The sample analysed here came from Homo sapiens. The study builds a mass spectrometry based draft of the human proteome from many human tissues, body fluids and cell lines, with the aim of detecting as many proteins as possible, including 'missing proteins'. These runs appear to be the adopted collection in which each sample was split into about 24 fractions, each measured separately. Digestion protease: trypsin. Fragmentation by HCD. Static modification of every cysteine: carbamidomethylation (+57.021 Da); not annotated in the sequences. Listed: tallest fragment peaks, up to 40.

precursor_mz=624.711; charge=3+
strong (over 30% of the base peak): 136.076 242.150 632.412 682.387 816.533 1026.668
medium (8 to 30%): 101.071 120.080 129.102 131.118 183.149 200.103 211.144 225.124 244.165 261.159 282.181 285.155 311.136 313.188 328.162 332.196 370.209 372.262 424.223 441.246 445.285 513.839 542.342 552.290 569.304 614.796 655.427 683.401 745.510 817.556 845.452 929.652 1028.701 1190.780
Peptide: LQQAQLYPIAIFIKPK as its M+1 isotope
Estimated probability: 90%
Modifications: none; Backbone bonds with an ion: 10 of 15; Observed mass: 1871.111 Da (M+1 peak); Residues whose order the peaks leave open: L1-Q2, P8-I9, A10-I11, F12-I13, P15-K16
Peak assignments: {"Y immonium": 136.076, "y9": 1026.668, "y7": 816.533, "b6": 682.387, "b2": 242.150, "y5": 632.412, "y9^2": 513.839, "internal PI-CO": 183.149, "b7": 845.452, "internal PI": 211.144, "b4": 441.246, "y2": 244.165, "internal QQA": 328.162, "internal PIA": 282.181, "b5": 569.304, "y3": 372.262, "Q immonium": 101.071, "internal QA": 200.103, "internal AIF": 332.196, "b3": 370.209, "internal IF": 261.159, "b2-NH3": 225.124, "b4-NH3": 424.223, "internal AQL": 313.188, "y1-H2O": 129.102, "F immonium": 120.080, "internal IAIF": 445.285}